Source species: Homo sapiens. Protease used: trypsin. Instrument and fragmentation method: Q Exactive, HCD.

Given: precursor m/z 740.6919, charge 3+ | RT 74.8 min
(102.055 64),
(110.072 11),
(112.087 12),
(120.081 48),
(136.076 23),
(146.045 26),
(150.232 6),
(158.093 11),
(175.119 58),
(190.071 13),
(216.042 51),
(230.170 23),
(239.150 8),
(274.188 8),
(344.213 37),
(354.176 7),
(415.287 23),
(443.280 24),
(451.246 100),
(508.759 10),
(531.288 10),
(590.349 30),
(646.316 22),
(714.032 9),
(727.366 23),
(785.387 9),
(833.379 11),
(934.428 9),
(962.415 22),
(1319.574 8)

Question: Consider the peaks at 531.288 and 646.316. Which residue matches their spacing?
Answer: The two peaks differ by 115.028; this matches aspartate (D), residue mass 115.027.

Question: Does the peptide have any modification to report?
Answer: Yes. To report: a TMT 6/10/11-plex tag on the N-terminus and phosphorylation on Y4.

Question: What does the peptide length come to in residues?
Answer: Length: 15 residues.

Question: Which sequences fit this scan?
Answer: {"[+229.1629]-NVFY[+79.9663]ELEDVRDIQDR": "high"}

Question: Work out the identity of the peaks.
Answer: 102.055 immonium E; 112.087 immonium R-NH3; 120.081 immonium F; 136.076 immonium Y; 158.093 y1-NH3; 175.119 y1; 216.042 immonium Y(ph); 230.170 tag ion; 344.213 b1; 415.287 a2; 443.280 b2; 451.246 y7^2; 508.759 y8^2; 531.288 y4; 590.349 b3; 646.316 y5; 785.387 y6-NH3; 833.379 b4; 934.428 a5; 962.415 b5; 1319.574 b8

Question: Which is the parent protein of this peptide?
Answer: SRC kinase signaling inhibitor 1 (SRCIN1, Q9C0H9), residues 238 to 252.

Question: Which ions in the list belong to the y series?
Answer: y1, y4, y5, y7 and y8.

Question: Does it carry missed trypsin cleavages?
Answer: 1 (after R10).

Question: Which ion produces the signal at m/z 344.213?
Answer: mz=344.213; ion=b1; description=the first residue (N), charge 1+